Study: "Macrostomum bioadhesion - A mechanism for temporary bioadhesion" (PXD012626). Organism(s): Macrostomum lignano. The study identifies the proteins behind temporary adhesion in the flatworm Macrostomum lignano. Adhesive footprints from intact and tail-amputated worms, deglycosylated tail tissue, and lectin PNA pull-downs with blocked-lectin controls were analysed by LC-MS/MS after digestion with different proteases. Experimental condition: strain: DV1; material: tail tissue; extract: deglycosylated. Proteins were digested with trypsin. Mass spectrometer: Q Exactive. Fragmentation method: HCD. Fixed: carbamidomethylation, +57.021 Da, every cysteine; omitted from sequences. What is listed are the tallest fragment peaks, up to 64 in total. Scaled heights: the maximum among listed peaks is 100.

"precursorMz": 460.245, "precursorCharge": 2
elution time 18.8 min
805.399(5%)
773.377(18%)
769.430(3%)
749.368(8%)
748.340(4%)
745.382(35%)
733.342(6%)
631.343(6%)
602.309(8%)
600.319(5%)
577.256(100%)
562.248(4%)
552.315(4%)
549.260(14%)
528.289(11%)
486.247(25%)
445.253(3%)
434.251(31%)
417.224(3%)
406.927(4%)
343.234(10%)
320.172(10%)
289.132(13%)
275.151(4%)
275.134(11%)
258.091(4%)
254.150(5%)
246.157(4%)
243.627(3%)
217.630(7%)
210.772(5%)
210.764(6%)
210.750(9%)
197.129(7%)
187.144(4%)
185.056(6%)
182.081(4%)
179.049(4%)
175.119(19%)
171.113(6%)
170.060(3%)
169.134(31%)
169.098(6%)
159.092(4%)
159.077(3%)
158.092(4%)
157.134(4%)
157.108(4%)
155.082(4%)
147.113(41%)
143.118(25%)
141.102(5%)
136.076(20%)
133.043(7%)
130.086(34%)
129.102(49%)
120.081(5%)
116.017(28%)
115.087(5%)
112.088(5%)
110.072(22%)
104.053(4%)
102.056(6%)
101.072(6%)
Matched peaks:
  147.113 y1
  343.234 y3
  600.319 y5
  320.172 b2
  417.224 b3
  577.256 b4
  289.132 b4 2+
  773.377 b6
  129.102 y1-H2O
  130.086 y1-NH3
  549.260 a4
  745.382 a6
  112.088 imm. R-NH3
  133.043 imm. C(cam)
  136.076 imm. Y
Matches:
1. RYPCPVK	85%
2. something unlisted	15%
Elemental formula: C41H66N12O10S | Matched intensity: 48% | Observed mass: 918.475 Da | Order not fixed by the main ion series: R1-Y2, P5-V6